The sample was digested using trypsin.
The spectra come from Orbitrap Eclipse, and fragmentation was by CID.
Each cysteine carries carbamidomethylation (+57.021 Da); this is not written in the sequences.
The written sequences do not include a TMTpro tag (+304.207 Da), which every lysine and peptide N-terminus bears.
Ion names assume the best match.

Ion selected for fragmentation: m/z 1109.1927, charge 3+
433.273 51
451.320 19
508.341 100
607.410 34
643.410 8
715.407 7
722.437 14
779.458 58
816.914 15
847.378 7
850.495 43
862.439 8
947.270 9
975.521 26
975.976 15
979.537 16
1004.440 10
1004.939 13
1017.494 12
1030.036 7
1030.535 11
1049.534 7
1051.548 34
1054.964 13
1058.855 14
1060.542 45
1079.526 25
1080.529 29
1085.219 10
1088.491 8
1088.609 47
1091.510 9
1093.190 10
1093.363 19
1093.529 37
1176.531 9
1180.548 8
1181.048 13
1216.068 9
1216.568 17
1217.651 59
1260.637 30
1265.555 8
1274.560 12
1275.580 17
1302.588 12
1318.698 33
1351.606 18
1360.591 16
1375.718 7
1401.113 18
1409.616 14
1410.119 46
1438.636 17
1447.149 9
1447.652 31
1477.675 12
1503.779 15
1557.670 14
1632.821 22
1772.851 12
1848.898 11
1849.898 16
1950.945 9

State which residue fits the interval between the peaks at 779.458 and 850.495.
Taking the difference yields 71.037, in agreement with alanine (A), residue mass 71.037.

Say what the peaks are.
y1 +K 451.320, y2 +G 508.341, y3 +V 607.410, y4 +D 722.437, y5 +G 779.458, y6 +A 850.495, y7 +E 979.537, y9 +S[+79.9663]E 1275.580, y11 +TT 1477.675, y13++ +SE 847.378, y16++ +GQE 1004.440, y17++ +T 1054.964, y24++ 1447.149, b1 +Q 433.273, b4 +PAN 715.407, b5 +M[+15.9949] 862.439, b6 +I 975.521, b7 +L 1088.609, b8 +E 1217.651, b9 +T 1318.698, b10 +G 1375.718, b11 +Q 1503.779, b12 +E 1632.821, b14 +SE 1848.898, y24-NH3++ 1438.636, y16++ 13C 1004.939, b14 13C 1849.898

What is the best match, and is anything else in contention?
QPANM[+15.9949]ILETGQESETTS[+79.9663]EEAGDVGK (confidence 90%); or QPANM[+15.9949]ILETGQESETT[+79.9663]SEEAGDVGK (confidence 5%)

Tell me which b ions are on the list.
b1, b4, b5, b6, b7, b8, b9, b10, b11, b12 and b14.